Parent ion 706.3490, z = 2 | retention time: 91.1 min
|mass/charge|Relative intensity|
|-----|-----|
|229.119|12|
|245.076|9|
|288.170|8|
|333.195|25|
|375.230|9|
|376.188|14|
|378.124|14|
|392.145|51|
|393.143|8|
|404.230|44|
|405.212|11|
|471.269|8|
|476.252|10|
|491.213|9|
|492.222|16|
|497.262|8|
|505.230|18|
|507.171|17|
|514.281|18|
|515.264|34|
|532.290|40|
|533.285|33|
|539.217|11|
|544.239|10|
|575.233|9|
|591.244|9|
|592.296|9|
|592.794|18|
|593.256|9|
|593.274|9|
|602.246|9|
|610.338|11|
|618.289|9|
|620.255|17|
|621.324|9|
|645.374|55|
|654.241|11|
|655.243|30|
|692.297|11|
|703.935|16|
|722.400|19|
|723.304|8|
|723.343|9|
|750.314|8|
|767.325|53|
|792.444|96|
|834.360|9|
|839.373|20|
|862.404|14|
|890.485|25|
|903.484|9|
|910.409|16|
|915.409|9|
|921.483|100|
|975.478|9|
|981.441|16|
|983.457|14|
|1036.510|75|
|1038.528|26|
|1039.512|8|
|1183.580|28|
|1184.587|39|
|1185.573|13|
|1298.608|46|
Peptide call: IDFDEFLQAWK
Posterior probability: 99%
Modifications: none
Elemental formula: C68H94N14O19
Theoretical neutral mass: 1410.6820 Da
Precursor error: +1.0 ppm
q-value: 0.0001
Neutral mass: 1410.683 Da
Order not shown by the fragments: W10-K11
What each peak is: b2 at 229.119; DE internal at 245.076; y2 at 333.195; b3 at 376.188; FDE internal at 392.145; y3 at 404.230; b4 at 491.213; DEFL internal at 505.230; DFDE internal at 507.171; y4-H2O at 514.281; y4-NH3 at 515.264; y4 at 532.290; FDEF internal at 539.217; y9^2+ at 592.296; b5-H2O at 602.246; b5 at 620.255; y5 at 645.374; b6 at 767.325; y6 at 792.444; b7-H2O at 862.404; y7-H2O at 903.484; y7 at 921.483; y8 at 1036.510; y9 at 1183.580; y9 13C at 1184.587; y10 at 1298.608

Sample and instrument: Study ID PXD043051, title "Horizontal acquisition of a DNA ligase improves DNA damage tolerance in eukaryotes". The specimen is from Adineta vaga. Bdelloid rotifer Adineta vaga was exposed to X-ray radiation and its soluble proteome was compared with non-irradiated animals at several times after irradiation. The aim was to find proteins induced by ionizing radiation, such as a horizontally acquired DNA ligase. Digestion: trypsin. Instrument for these spectra: timsTOF Pro.